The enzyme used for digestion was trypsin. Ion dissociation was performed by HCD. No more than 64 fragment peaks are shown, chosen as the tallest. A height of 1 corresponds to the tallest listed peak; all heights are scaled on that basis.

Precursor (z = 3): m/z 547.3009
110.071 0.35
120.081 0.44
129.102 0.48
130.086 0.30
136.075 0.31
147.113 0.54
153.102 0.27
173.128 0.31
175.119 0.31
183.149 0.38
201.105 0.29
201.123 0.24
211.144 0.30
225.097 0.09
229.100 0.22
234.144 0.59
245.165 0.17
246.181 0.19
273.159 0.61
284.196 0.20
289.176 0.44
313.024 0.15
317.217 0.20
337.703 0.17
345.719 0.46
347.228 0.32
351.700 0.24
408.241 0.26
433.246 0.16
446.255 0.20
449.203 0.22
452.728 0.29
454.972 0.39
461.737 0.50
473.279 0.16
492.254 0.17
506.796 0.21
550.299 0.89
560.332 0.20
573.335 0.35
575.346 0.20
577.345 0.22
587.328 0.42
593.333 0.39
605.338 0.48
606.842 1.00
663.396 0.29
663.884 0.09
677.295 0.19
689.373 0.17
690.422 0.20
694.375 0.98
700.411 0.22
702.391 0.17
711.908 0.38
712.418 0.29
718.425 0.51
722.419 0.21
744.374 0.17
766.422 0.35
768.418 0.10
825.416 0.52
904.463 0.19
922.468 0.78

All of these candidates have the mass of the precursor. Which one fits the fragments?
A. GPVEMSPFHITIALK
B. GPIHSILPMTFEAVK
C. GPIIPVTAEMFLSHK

GPIHSILPMTFEAVK, option B. Matched b and y fragment ions: 1 for A, 13 for B and 1 for C.

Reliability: 99%
Labelled peaks: 110.071 = immonium H, 120.081 = immonium F, 129.102 = y1-18, 130.086 = y1-17, 147.113 = y1, 246.181 = y2, 317.217 = y3, 408.241 = b8^2, 446.255 = y4, 449.203 = internal TFEA, 452.728 = y8-18^2, 461.737 = y8^2, 492.254 = b5, 577.345 = a6, 587.328 = b6-18, 593.333 = y5, 605.338 = b6, 677.295 = internal PMTFEA, 694.375 = y6, 700.411 = b7-18, 718.425 = b7, 825.416 = y7, 904.463 = y8-18, 922.468 = y8